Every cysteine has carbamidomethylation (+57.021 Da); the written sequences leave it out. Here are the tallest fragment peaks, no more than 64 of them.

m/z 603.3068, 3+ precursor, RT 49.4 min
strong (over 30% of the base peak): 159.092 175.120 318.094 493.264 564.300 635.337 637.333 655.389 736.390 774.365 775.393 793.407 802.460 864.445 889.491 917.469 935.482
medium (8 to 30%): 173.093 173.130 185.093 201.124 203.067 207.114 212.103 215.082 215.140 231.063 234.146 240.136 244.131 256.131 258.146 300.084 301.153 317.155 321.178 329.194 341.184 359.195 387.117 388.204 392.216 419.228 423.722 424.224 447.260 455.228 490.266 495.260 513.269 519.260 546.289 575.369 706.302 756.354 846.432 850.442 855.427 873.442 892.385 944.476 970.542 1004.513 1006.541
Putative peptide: SGITTAADGVAAGTAATASSK
Probability: 0.99
Formula: C73H126N22O31; Calculated mass: 1806.8959 Da; Precursor mass error: +1.5 ppm; Share of listed intensity explained: 49%; From protein: 3-beta hydroxysteroid dehydrogenase/isomerase domain-containing protein (CHLRE_12g518650v5, A8J664); Protein positions: 6-26
Assignments: 173.093 (int TA), 215.140 (int IT), 234.146 (y2), 240.136 (b3-H2O), 244.131 (int TAA), 258.146 (b3), 301.153 (int AAGT), 321.178 (y3), 341.184 (b4-H2O), 359.195 (b4), 388.204 (y9-H2O++), 392.216 (y4), 423.722 (y10-H2O++), 493.264 (y5), 513.269 (b6-H2O), 546.289 (y13++), 564.300 (y6), 635.337 (y7), 736.390 (y8), 756.354 (b9-H2O), 774.365 (b9), 775.393 (y9-H2O), 793.407 (y9), 846.432 (y10-H2O), 855.427 (b10-H2O), 864.445 (y10), 873.442 (b10), 917.469 (y11-H2O), 935.482 (y11), 944.476 (b11)

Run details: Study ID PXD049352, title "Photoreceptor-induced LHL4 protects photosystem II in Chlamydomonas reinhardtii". Taxon: Chlamydomonas reinhardtii. Mildly lysed cells crosslinked with DMTMM, thylakoids purified and separated by BN-PAGE; LHL4 bands excised, re-crosslinked, in-gel digested; 180 min LC gradient, Orbitrap Exploris 480, stepped HCD, charge 3-8. Enzymatic digestion was performed using trypsin. Run on Orbitrap Exploris 480.